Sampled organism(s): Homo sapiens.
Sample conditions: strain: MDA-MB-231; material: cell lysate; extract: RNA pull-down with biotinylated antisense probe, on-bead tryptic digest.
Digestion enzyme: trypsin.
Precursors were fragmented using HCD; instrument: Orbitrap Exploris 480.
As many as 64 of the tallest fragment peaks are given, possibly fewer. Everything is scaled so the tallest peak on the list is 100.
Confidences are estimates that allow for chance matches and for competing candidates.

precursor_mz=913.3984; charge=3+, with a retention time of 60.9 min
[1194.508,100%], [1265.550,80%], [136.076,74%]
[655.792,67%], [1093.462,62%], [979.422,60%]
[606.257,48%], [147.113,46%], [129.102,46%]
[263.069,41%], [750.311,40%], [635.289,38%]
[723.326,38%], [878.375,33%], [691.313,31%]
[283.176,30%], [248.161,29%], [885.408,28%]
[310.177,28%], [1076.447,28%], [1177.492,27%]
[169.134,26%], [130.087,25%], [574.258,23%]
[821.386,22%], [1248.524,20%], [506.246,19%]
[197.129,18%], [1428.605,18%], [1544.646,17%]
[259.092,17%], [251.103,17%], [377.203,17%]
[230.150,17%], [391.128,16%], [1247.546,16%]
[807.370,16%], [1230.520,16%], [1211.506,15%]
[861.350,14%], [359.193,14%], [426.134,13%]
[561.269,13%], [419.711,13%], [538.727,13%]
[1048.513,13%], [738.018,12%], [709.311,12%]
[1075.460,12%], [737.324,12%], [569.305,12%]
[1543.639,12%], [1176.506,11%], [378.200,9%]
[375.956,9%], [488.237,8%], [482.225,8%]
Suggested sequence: VPGKYDM[Oxidation]LQM[Oxidation]DYATNTQDEEETK - confident, 99%
Precursor mass error: -0.0 ppm | Bond coverage: 16 of 22 | Stretches of unproven order: V1-P2, G3-M7, L8-Q9
Fragment matches: y10 1194.508, y11 1265.550, Y immonium 136.076, b11^2+ 655.792, y9 1093.462, y8 979.422, y1 147.113, y1-H2O 129.102, int DM[Oxidation] 263.069, y6 750.311, y5 635.289, y7 878.375, int PGK 283.176, y2 248.161, y9-NH3 1076.447, y10-NH3 1177.492, a2 169.134, y1-NH3 130.087, y11-NH3 1248.524, y4 506.246, b2 197.129, y12 1428.605, y13 isotope 1544.646, int EE 259.092, y3 377.203, y2-H2O 230.150, int QM[Oxidation]D 391.128, y11-H2O 1247.546, b7 807.370, y7-NH3 861.350, y3-H2O 359.193, int YDM[Oxidation] 426.134, int PGKYD 561.269, y9-NH3^2+ 538.727, b9 1048.513, y9-H2O 1075.460, b12^2+ 737.324, y13 1543.639, y10-H2O 1176.506, y4-H2O 488.237